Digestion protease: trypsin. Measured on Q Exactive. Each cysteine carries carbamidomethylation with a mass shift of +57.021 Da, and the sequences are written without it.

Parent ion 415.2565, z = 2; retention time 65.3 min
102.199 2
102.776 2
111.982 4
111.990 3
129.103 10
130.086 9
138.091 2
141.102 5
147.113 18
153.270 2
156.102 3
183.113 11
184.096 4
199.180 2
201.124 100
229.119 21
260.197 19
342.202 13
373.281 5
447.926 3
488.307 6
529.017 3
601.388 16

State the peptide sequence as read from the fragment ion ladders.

With a charge of 2+, the precursor at m/z 415.2565 amounts to 828.498 Da as a neutral molecule.

y ladder as read from the C-terminus, with water plus a proton (19.018) as the base:
y1 147.113: +128.095 = K
y2 260.197: +113.084 = L/I
y3 373.281: +113.084 = L/I
y4 488.307: +115.026 = D
y5 601.388: +113.081 = L/I
The gap from the last y ion to the whole peptide (MH+) is 228.12, which corresponds to possibly D + L/I, or E + V (order not shown)

b series read N-terminus first; origin at a proton (1.007):
b2 229.119: +228.112 = possibly D + L/I, or E + V, or M + P (order not shown)
b3 342.202: +113.083 = L/I

From these steps alone: [gap 228.112]LDLLK. Leu and Ile weigh the same, so both are written L.

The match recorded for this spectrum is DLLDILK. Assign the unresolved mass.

DL weighs 228.111, for the gap of 228.112.
Whole peptide: calculated 828.496 Da, measured 828.498.

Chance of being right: 0.99
Annotated peaks: y1 = 147.113 | y2 = 260.197 | y3 = 373.281 | y4 = 488.307 | y5 = 601.388 | b2 = 229.119 | b3 = 342.202 | y1-H2O = 129.103 | y1-NH3 = 130.086 | a2 = 201.124